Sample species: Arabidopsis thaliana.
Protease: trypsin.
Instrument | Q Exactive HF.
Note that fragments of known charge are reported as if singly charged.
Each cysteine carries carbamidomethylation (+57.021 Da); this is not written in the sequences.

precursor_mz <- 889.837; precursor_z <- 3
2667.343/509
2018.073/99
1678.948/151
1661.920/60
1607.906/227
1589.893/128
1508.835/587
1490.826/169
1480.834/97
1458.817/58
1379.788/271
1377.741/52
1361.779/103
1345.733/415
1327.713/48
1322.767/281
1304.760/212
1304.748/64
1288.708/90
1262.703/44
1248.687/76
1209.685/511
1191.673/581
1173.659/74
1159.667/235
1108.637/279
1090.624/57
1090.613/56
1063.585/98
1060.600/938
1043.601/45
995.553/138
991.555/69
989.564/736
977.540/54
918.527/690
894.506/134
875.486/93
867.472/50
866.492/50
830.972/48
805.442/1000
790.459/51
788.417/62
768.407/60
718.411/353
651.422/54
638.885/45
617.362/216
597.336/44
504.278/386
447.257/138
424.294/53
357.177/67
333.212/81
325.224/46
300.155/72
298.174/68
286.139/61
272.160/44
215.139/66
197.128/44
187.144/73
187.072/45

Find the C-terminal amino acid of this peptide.
Lysine, i.e. K.

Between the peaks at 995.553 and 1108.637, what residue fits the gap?
Subtraction gives 113.084, which matches the residue mass of leucine or isoleucine (L/I) (113.084).

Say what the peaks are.
y3 +SVK	333.21
y4 +N	447.26
y5 +G	504.28
y6 +I	617.36
y7 +T	718.41
y8 +S	805.44
y9 +I	918.53
y10 +A	989.56
y11 +A	1060.60
y12 +V	1159.67
y13 +Q(deam)	1288.71
y14 +G	1345.73
y15 +I	1458.82
b3 +KPV	325.22
b4 +V	424.29
b6 +NL	651.42
b9 +GGE	894.51
b10 +T	995.55
b11 +L	1108.64
b12 +T	1209.69
b13 +I	1322.77
b14 +G	1379.79
b15 +Q(deam)	1508.84
b16 +V	1607.91
b17 +A	1678.95
b18++ +A	875.49
y8-NH3	788.42
y14-H2O	1327.71
b10-H2O	977.54
b11-H2O	1090.62
b12-H2O	1191.67
b13-H2O	1304.76
b14-H2O	1361.78
b15-H2O	1490.83
b16-H2O	1589.89
b17-NH3	1661.92
b17-H2O++	830.97
b18-H2O++	866.49
a15	1480.83
int(GE)	187.07
int(TL-CO)	187.14
int(PV)	197.13
int(TL)	215.14
int(TIG)	272.16
int(GQ(deam)V)	286.14
int(IGQ(deam))	300.16
int(LGGE)	357.18

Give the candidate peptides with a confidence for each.
KPVVNLGGETLTIGQ(deam)VAAISTIGNSVK
Reliability: confident
Could also be: none in contention

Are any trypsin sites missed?
Missed sites: 0.

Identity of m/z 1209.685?
The signal at m/z 1209.685 is annotated b12: the first 12 residues (KPVVNLGGETLT), charge 1+.

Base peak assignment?
Ion y8 is the peak at m/z 805.442: the last 8 residues (STIGNSVK), charge 1+.

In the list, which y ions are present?
y3, y4, y5, y6, y7, y8, y9, y10, y11, y12, y13, y14 and y15.